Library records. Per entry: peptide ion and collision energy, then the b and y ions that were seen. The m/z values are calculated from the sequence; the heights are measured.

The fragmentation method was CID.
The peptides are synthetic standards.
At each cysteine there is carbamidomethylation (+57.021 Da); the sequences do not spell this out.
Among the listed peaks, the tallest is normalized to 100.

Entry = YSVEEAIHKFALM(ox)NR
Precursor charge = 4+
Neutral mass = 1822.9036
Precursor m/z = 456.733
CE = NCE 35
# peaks
145.085/1 <y2++>;
175.119/4 <y1>;
251.103/71 <b2>;
275.144/2 <y4++>;
289.162/3 <y2>;
299.165/1 <y7+++>;
310.663/2 <y5++>;
344.852/14 <y8+++>;
350.171/2 <b3>;
353.182/1 <b9+++>;
382.546/10 <y9+++>;
384.197/6 <y6++>;
402.205/1 <b10+++>;
406.225/36 <y10+++>;
425.884/3 <b11+++>;
436.197/18 <y3>;
448.245/85 <y7++>;
449.240/25 <y11+++>;
465.222/5 <b8++>;
479.214/4 <b4>;
512.590/4 <b13+++>;
516.774/58 <y8++>;
529.269/3 <b9++>;
549.281/16 <y4>;
550.605/3 <b14+++>;
554.287/2 <y14+++>;
573.316/27 <y9++>;
602.803/2 <b10++>;
608.256/3 <b5>;
608.835/19 <y10++>;
620.318/10 <y5>;
638.322/1 <b11++>;
673.356/78 <y11++>;
679.293/8 <b6>;
694.864/1 <b12++>;
737.877/100 <y12++>;
767.387/8 <y6>;
768.382/5 <b13++>;
787.411/1 <y13++>;
792.377/1 <b7>;
825.403/1 <b14++>;
895.482/2 <y7>;
1057.531/1 <b9>
$$$$

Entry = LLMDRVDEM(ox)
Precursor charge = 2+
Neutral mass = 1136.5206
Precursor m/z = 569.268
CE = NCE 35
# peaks
166.053/5 <y1>;
227.175/25 <b2>;
295.096/7 <y2>;
315.176/1 <b5++>;
333.150/1 <y5++>;
358.216/2 <b3>;
390.663/1 <y6++>;
410.123/11 <y3>;
422.223/1 <b7++>;
456.184/15 <y7++>;
473.243/4 <b4>;
486.745/3 <b8++>;
509.191/6 <y4>;
512.726/6 <y8++>;
629.344/8 <b5>;
665.292/7 <y5>;
728.412/22 <b6>;
780.319/24 <y6>;
843.439/26 <b7>;
911.360/100 <y7>;
972.482/28 <b8>;
1024.444/4 <y8>
$$$$

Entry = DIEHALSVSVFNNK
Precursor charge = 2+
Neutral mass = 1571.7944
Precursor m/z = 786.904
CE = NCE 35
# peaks
229.118/1 <b2>;
261.156/4 <y2>;
358.161/4 <b3>;
375.199/9 <y3>;
404.222/1 <y7++>;
433.224/3 <b8++>;
495.220/27 <b4>;
504.280/2 <y9++>;
522.267/38 <y4>;
526.275/1 <b10++>;
539.798/2 <y10++>;
566.257/73 <b5>;
599.809/9 <b11++>;
608.328/63 <y11++>;
621.336/15 <y5>;
656.830/2 <b12++>;
672.849/25 <y12++>;
679.341/65 <b6>;
708.367/75 <y6>;
713.852/6 <b13++>;
729.391/18 <y13++>;
766.373/25 <b7>;
807.436/32 <y7>;
865.441/22 <b8>;
894.468/96 <y8>;
952.473/14 <b9>;
1007.552/100 <y9>;
1051.542/8 <b10>;
1078.589/73 <y10>;
1198.610/22 <b11>;
1215.648/15 <y11>;
1312.653/10 <b12>;
1344.691/5 <y12>;
1426.696/6 <b13>
$$$$

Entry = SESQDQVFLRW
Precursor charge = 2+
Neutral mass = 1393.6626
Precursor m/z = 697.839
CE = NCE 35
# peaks
205.097/4 <y1>;
217.082/7 <b2>;
304.114/3 <b3>;
361.198/65 <y2>;
432.173/4 <b4>;
474.282/47 <y3>;
482.256/1 <y7++>;
546.285/7 <y8++>;
547.199/16 <b5>;
589.801/60 <y9++>;
595.794/82 <b10++>;
621.351/100 <y4>;
654.323/2 <y10++>;
675.258/20 <b6>;
720.419/32 <y5>;
774.326/32 <b7>;
848.478/20 <y6>;
921.395/15 <b8>;
963.505/30 <y7>;
1034.479/24 <b9>;
1091.563/5 <y8>;
1178.595/16 <y9>;
1190.580/23 <b10>
$$$$

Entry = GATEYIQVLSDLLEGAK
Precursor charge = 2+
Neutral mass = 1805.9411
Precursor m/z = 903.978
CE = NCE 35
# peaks
275.171/8 <y3>;
359.156/2 <b4>;
404.214/19 <y4>;
473.266/3 <y9++>;
517.298/16 <y5>;
522.219/9 <b5>;
630.382/14 <y6>;
635.304/25 <b6>;
643.372/2 <y12++>;
745.409/50 <y7>;
763.362/20 <b7>;
789.425/13 <y14++>;
832.441/100 <y8>;
862.430/50 <b8>;
945.525/75 <y9>;
975.515/45 <b9>;
1044.594/50 <y10>;
1062.547/24 <b10>;
1172.652/51 <y11>;
1177.573/8 <b11>;
1285.736/29 <y12>;
1290.658/21 <b12>;
1403.742/26 <b13>;
1448.800/6 <y13>;
1532.784/14 <b14>;
1577.842/1 <y14>;
1589.806/4 <b15>;
1660.843/19 <b16>;
1678.890/1 <y15>
$$$$

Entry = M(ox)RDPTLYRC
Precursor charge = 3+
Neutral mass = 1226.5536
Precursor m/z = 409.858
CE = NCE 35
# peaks
179.048/3 <y1>;
210.089/1 <b3++>;
249.610/16 <y3++>;
258.615/1 <b4++>;
304.144/1 <b2>;
306.152/56 <y4++>;
309.139/68 <b5++>;
335.150/11 <y2>;
356.676/100 <y5++>;
365.681/32 <b6++>;
419.171/5 <b3>;
447.213/9 <b7++>;
462.716/1 <y7++>;
498.213/99 <y3>;
516.224/6 <b4>;
525.263/9 <b8++>;
540.766/1 <y8++>;
611.297/51 <y4>;
617.271/29 <b5>;
712.345/2 <y5>;
730.355/5 <b6>;
809.397/1 <y6>
$$$$

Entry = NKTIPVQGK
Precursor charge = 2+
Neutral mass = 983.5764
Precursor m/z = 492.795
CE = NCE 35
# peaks
147.113/1 <y1>;
204.134/3 <y2>;
216.134/1 <y4++>;
229.142/1 <b4++>;
243.145/24 <b2>;
264.661/2 <y5++>;
321.203/1 <y6++>;
327.203/4 <b6++>;
332.193/3 <y3>;
344.193/13 <b3>;
391.232/1 <b7++>;
431.261/2 <y4>;
435.774/11 <y8++>;
457.277/30 <b4>;
528.314/62 <y5>;
554.330/1 <b5>;
641.398/39 <y6>;
653.398/2 <b6>;
742.446/100 <y7>;
781.457/5 <b7>;
838.478/7 <b8>;
870.541/1 <y8>
$$$$

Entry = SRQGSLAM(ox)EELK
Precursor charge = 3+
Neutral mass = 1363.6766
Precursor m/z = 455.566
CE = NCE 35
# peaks
130.602/1 <y2++>;
147.113/9 <y1>;
186.603/1 <b3++>;
195.123/1 <y3++>;
215.114/1 <b4++>;
244.140/7 <b2>;
258.630/1 <b5++>;
259.645/1 <y4++>;
260.197/20 <y2>;
315.172/42 <b6++>;
333.162/47 <y5++>;
372.199/5 <b3>;
389.239/9 <y3>;
424.208/23 <b8++>;
425.223/45 <y7++>;
429.220/7 <b4>;
468.739/1 <y8++>;
488.729/10 <b9++>;
497.250/2 <y9++>;
516.253/25 <b5>;
518.282/39 <y4>;
553.251/22 <b10++>;
561.279/5 <y10++>;
609.793/67 <b11++>;
629.337/43 <b6>;
639.330/1 <y11++>;
665.317/100 <y5>;
700.374/11 <b7>;
736.355/84 <y6>;
847.409/1 <b8>;
849.439/9 <y7>;
936.471/1 <y8>;
976.452/1 <b9>;
993.492/1 <y9>;
1105.494/1 <b10>
$$$$

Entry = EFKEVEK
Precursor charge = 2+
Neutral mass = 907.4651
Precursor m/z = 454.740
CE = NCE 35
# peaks
147.113/39 <y1>;
276.155/6 <y2>;
277.118/6 <b2>;
317.166/6 <b5++>;
375.224/47 <y3>;
381.687/5 <b6++>;
390.219/100 <y6++>;
405.213/17 <b3>;
504.266/21 <y4>;
534.256/10 <b4>;
632.361/24 <y5>;
633.324/19 <b5>;
762.367/26 <b6>;
779.430/9 <y6>
$$$$

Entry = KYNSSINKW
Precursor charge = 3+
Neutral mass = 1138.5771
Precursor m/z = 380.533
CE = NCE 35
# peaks
136.074/3 <immonium Y>;
167.100/1 <y2++>;
205.097/13 <y1>;
224.121/7 <y3++>;
247.124/2 <b4++>;
280.663/19 <y4++>;
290.640/46 <b5++>;
292.166/6 <b2>;
324.179/12 <y5++>;
333.192/17 <y2>;
347.182/19 <b6++>;
367.695/3 <y6++>;
404.203/1 <b7++>;
406.208/3 <b3>;
424.717/3 <y7++>;
447.235/100 <y3>;
468.251/20 <b8++>;
493.241/10 <b4>;
560.319/73 <y4>;
580.273/35 <b5>;
647.351/3 <y5>;
693.357/6 <b6>;
734.383/1 <y6>;
807.400/4 <b7>
$$$$

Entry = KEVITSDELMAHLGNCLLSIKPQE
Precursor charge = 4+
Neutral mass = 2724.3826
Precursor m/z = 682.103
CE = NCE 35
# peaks
251.137/1 <y4++>;
258.145/1 <b2>;
276.119/1 <y2>;
286.176/1 <b5++>;
351.195/2 <y6++>;
357.213/1 <b3>;
373.172/6 <y3>;
387.206/1 <b7++>;
407.737/6 <y7++>;
451.727/1 <b8++>;
464.279/1 <y8++>;
470.297/1 <b4>;
489.922/1 <b13+++>;
501.267/14 <y4>;
503.601/1 <y13+++>;
508.269/2 <b9++>;
508.929/1 <b14+++>;
527.280/1 <y14+++>;
544.294/1 <y9++>;
546.943/6 <b15+++>;
571.345/3 <b5>;
573.789/1 <b10++>;
600.287/20 <b16+++>;
608.655/16 <y16+++>;
609.308/3 <b11++>;
614.351/23 <y5>;
629.827/3 <y11++>;
637.982/29 <b17+++>;
658.377/1 <b6>;
686.369/1 <y12++>;
690.012/1 <y18+++>;
701.383/68 <y6>;
704.687/27 <b19+++>;
734.379/4 <b13++>;
752.705/2 <y20+++>;
762.890/4 <b14++>;
773.404/1 <b7>;
785.080/4 <b21+++>;
790.399/1 <y21+++>;
790.417/1 <y14++>;
814.467/46 <y7>;
817.431/1 <b22+++>;
819.911/8 <b15++>;
823.422/2 <y22+++>;
855.937/10 <y15++>;
860.117/74 <b23+++>;
866.437/1 <y23+++>;
899.927/97 <b16++>;
902.447/6 <b8>;
912.479/1 <y16++>;
927.551/2 <y8>;
956.469/100 <b17++>;
977.000/1 <y17++>;
1013.011/10 <b18++>;
1015.531/1 <b9>;
1034.514/1 <y18++>;
1056.527/3 <b19++>;
1078.030/1 <y19++>;
1087.582/1 <y9>;
1113.069/9 <b20++>;
1146.571/1 <b10>;
1177.116/1 <b21++>;
1201.625/1 <y10>;
1217.608/1 <b11>;
1225.643/1 <b22++>;
1234.630/1 <y22++>;
1258.646/1 <y11>;
1289.672/1 <b23++>;
1354.667/1 <b12>
$$$$

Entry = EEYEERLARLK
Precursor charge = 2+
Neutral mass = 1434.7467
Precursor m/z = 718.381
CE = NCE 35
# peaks
259.092/2 <b2>;
260.197/2 <y2>;
416.298/2 <y3>;
418.675/1 <b6++>;
422.156/2 <b3>;
443.285/24 <y7++>;
475.217/1 <b7++>;
487.335/4 <y4>;
507.806/2 <y8++>;
551.198/2 <b4>;
588.786/29 <b9++>;
589.338/75 <y9++>;
600.419/8 <y5>;
645.328/100 <b10++>;
680.241/3 <b5>;
756.520/3 <y6>;
836.342/5 <b6>;
885.563/2 <y7>;
949.426/2 <b7>;
1014.605/1 <y8>;
1020.463/4 <b8>;
1176.564/1 <b9>;
1177.669/1 <y9>;
1289.648/1 <b10>;
1306.711/1 <y10>
$$$$